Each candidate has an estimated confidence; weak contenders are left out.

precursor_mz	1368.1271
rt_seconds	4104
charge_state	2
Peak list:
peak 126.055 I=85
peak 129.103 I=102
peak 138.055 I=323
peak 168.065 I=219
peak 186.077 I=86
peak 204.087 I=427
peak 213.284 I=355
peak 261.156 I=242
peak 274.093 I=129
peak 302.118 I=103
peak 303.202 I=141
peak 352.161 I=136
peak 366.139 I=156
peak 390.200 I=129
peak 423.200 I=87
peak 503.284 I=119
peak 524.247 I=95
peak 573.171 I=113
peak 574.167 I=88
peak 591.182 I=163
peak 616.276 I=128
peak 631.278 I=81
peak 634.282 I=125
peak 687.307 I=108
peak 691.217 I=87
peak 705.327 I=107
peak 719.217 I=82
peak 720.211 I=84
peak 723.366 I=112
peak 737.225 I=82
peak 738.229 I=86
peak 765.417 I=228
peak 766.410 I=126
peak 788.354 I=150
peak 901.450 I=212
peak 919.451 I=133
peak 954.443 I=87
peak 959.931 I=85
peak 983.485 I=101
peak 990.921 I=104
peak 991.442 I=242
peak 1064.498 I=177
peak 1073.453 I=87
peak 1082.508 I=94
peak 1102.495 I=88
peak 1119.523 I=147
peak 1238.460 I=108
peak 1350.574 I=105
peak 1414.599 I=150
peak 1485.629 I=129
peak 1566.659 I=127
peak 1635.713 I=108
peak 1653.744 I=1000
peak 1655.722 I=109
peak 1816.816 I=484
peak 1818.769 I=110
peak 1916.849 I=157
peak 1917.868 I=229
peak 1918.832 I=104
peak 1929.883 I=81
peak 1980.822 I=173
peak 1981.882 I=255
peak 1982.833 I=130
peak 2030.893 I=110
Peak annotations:
y16 1653.744
y17 1816.816
y7 765.417
b10-18 901.450
b11-18 1064.498
y13 1414.599
b9-18 788.354
y3 303.202
b10 919.451
y14 1485.629
b7-18 616.276
b7 634.282
b8-18 687.307
y16-18 1635.713
b8 705.327
y1-18 129.103
y8 983.485
b11 1082.508
y18 1929.883
Rank 1: YTSGPGAATIYPAAGGSDDW[Dioxidation]AYDLGVK (40%); other (60%)
Measured neutral mass: 2734.240 Da

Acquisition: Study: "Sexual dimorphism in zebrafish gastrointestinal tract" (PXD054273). Organism: Danio rerio. Sample conditions: material: gastrointestinal tract. The protein sample was treated with trypsin for digestion. The peptide ions were fragmented by HCD; the mass spectrometer was Q Exactive HF.